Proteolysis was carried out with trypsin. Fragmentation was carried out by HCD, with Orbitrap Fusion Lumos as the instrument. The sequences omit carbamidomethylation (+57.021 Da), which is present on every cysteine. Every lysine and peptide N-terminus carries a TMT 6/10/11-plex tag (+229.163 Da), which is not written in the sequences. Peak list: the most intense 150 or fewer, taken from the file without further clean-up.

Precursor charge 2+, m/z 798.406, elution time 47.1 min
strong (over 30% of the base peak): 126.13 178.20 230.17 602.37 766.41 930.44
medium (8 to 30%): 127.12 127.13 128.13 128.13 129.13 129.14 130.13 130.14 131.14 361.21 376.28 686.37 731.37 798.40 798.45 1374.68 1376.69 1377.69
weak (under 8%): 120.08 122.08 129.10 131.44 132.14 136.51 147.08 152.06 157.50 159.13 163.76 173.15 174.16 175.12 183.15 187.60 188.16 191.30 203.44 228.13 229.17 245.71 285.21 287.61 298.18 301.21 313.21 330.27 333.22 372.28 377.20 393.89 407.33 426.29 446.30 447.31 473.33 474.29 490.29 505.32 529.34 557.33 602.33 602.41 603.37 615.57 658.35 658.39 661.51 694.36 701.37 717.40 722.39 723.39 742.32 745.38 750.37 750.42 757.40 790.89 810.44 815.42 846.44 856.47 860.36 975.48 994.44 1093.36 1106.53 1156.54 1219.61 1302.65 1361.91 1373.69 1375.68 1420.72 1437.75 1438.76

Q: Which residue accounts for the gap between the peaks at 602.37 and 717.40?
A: Between the peaks lies a gap of 115.03, matching aspartate (D), for which the residue mass is 115.03.

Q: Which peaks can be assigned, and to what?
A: y3 at 602.37, precursor-CH4SO(2+) at 766.41, b6-CH4SO at 930.44, cleaved tag at 230.17, tag reporter at 126.13, tag reporter at 128.13, precursor(2+) at 798.40, y1 at 376.28, tag reporter at 129.14, tag reporter at 130.14, tag reporter at 128.13, tag reporter at 130.13, tag reporter at 127.13, tag reporter at 131.14, tag reporter at 129.13, b4-CH4SO at 686.37, tag reporter at 127.12, b5-CH4SO at 815.42, b3-CH4SO at 557.33, b6 at 994.44, y4 at 717.40, b2-CH4SO at 426.29, y6 at 975.48, y7 at 1106.53, b8-CH4SO at 1156.54, y8 at 1219.61, y2 at 505.32, y3 M+1 at 603.37, y5 at 846.44, b1 at 377.20, b2 at 490.29, b4 at 750.37, tag reporter M+1 at 132.14

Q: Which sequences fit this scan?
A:
1. M[Oxidation]LMEEDPEK [0.98]